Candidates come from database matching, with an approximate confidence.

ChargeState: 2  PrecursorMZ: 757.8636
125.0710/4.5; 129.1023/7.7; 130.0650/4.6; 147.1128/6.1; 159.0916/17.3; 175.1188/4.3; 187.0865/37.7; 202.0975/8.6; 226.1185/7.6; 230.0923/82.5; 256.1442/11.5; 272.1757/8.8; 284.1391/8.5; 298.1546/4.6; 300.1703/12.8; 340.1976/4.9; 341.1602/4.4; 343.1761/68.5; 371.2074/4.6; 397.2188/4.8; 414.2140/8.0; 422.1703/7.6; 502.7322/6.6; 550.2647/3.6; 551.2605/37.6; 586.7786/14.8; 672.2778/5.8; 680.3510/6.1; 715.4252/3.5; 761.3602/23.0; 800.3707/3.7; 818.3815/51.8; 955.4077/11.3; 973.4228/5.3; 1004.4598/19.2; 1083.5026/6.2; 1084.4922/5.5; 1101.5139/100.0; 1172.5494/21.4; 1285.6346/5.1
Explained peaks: y1 +K = 147.11, y3 +C(cam)D = 422.17, y4 +K = 550.26, y6 +PN = 761.36, y7 +G = 818.38, y8 +W = 1004.46, y8^2 = 502.73, y9 +P = 1101.51, y9^2 = 551.26, y10 +A = 1172.55, y10^2 = 586.78, y11 +L = 1285.63, b1 +(carb)-W = 230.09, b2 +L = 343.18, b3 +A = 414.21, y1-18 = 129.10, y7-18 = 800.37, y9-18 = 1083.50, y9-17 = 1084.49, a1 = 202.10, internal PW-28 = 256.14, internal PW = 284.14, internal PNK = 340.20, internal PWG = 341.16, internal GPNK = 397.22, internal PWGPNK = 680.35, imm. W = 159.09
Shortlist:
1. (carb)-WLAPWGPNKC(cam)DK | 0.90
Chemical formula: C69H99N19O18S | Monoisotopic mass: 1513.7136 Da | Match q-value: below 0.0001 | From protein: Protein wntless homolog (Wls, Q6DID7) | Location: 62-73 | Precursor neutral mass: 1513.713 Da | Residues the ladder does not order: P7-N8, C10-D11

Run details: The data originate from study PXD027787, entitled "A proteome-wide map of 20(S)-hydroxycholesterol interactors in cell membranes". Organism of origin: Mus musculus. A biotinylated, photoreactive chemoproteomics probe mimicking the osteogenic oxysterol 20(S)-hydroxycholesterol was used to map its protein interactors in membranes of living mouse fibroblasts. Probe pulldowns with competition by 20(S)-hydroxycholesterol and related sterols were quantified by TMT multiplexing or label-free analysis. The sample: strain: NIH3T3; material: cell lysate; extract: biotinylated 20(S)-hydroxycholesterol probe pulldown. Protein digestion was performed with trypsin. Fragmentation was carried out by HCD.